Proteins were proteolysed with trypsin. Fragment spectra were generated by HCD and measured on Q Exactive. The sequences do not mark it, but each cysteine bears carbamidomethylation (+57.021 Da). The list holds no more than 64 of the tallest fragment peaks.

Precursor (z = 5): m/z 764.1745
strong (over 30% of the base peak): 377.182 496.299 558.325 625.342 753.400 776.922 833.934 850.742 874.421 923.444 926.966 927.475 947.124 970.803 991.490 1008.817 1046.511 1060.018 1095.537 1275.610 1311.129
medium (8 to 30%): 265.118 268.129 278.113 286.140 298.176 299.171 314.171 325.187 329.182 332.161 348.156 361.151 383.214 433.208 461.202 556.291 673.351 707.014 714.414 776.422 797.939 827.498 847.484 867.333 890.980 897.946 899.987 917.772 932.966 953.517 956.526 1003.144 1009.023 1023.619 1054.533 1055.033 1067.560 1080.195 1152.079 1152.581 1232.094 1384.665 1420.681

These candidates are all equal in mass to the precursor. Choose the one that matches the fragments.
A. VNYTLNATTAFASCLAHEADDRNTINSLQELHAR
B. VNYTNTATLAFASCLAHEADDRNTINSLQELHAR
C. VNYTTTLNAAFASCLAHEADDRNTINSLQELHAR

C, that is, VNYTTTLNAAFASCLAHEADDRNTINSLQELHAR. b and y ion matches: 24 for A, 24 for B and 28 for C.

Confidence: 99%
Annotated peaks:
  265.118 int YT
  278.113 int NY
  299.171 int LNA
  329.182 int TLN
  361.151 int SCL
  377.182 b3
  383.214 y3
  461.202 b4-NH3
  496.299 y4
  556.291 y14³⁺
  625.342 y5
  707.014 y18³⁺
  753.400 y6
  776.422 y13²⁺
  776.922 y13²⁺ isotope
  833.934 y14²⁺
  850.742 y22³⁺
  874.421 y23³⁺
  923.444 y24³⁺
  926.966 y16²⁺
  927.475 y16²⁺ isotope
  947.124 y25³⁺
  953.517 y8
  970.803 y26³⁺
  991.490 y17²⁺
  1008.817 y27³⁺
  1046.511 y28³⁺
  1060.018 y18²⁺
  1067.560 y9
  1080.195 y29³⁺
  1095.537 y19²⁺
  1152.079 y20²⁺
  1152.581 y20²⁺ isotope
  1232.094 y21²⁺
  1275.610 y22²⁺
  1311.129 y23²⁺
  1384.665 y24²⁺